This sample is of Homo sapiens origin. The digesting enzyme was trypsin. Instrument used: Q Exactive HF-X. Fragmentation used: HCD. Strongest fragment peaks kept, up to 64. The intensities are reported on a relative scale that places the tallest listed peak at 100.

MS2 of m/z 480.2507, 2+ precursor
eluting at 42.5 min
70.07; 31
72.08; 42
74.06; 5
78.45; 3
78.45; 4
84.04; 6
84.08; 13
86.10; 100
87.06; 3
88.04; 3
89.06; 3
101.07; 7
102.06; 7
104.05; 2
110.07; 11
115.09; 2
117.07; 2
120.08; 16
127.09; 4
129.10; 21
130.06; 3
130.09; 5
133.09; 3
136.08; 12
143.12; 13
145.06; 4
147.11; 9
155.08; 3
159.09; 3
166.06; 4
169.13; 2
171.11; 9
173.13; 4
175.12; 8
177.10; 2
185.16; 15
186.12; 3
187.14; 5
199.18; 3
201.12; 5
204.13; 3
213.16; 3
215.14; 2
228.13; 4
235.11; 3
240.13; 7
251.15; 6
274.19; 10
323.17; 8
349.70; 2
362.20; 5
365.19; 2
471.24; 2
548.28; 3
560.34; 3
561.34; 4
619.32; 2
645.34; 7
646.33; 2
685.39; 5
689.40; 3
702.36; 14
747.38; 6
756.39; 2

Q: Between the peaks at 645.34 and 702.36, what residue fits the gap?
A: A difference of 57.02 is observed; it matches glycine (G), residue mass 57.02.

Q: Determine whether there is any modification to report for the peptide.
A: The answer is no.

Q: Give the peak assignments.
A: 147.11 is y1 +K, 204.13 is y2 +G, 362.20 is y4 +GT, 548.28 is y5 +W, 645.34 is y6 +P, 323.17 is y6++, 702.36 is y7 +G, 145.06 is b2 +GS, 129.10 is y1-H2O, 130.09 is y1-NH3, 186.12 is y2-H2O, 240.13 is b3-H2O, 117.07 is a2, 471.24 is precursor-H2O++, 70.07 is imm P, 74.06 is imm T, 84.08 is imm K-NH3, 86.10 is imm L/I, 159.09 is imm W

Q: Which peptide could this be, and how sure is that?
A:
#1 GSLGPWGTGK (prob. 99%)

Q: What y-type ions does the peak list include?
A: y1, y2, y4, y5, y6 and y7.

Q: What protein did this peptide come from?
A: SH3 and PX domain-containing protein 2B (SH3PXD2B, A1X283), residues 822 to 831.

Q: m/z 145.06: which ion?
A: The annotation at m/z 145.06 is b2, which stands for the first 2 residues (GS), charge 1+.

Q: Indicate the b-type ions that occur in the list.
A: b2.